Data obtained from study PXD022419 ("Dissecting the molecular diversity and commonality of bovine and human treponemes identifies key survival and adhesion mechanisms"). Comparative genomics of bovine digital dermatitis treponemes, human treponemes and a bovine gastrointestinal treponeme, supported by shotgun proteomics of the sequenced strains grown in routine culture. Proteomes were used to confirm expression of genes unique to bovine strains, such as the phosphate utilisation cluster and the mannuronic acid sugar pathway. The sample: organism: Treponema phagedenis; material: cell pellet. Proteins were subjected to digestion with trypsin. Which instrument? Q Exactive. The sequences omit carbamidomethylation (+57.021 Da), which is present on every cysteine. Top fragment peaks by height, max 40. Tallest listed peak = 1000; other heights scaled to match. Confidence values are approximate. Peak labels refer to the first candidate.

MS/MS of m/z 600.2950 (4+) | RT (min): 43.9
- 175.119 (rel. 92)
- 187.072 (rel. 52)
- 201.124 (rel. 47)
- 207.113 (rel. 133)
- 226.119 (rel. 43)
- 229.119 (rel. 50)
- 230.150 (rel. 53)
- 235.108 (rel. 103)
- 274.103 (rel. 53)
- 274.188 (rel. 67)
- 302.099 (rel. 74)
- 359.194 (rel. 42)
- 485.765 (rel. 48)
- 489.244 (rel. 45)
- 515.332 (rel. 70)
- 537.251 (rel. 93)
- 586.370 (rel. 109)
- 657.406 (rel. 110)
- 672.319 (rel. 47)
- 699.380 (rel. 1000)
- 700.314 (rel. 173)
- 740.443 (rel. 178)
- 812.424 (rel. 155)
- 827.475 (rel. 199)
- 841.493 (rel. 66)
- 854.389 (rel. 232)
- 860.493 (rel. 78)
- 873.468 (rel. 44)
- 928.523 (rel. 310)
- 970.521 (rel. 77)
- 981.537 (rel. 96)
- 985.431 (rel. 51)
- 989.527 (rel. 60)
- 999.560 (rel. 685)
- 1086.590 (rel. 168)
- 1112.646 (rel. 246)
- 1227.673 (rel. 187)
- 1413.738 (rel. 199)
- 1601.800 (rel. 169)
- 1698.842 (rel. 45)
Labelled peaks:
mz,ion
175.119,y1
489.244,y4
699.380,y6
827.475,y7
928.523,y8
999.560,y9
1112.646,y10
1227.673,y11
1413.738,y13
1601.800,y15
1698.842,y16
537.251,b4
700.314,b5
854.389,b7
985.431,b8
672.319,a5
187.072,internal GE
201.124,internal DL-CO
229.119,internal DL
230.150,internal TK
302.099,internal GED
Sequence: KFTCYPGMGEDLATKPLQGER [99%]
Molecular formula: C104H164N28O33S2; Share of listed intensity explained: 70%; Precursor neutral mass: 2397.151 Da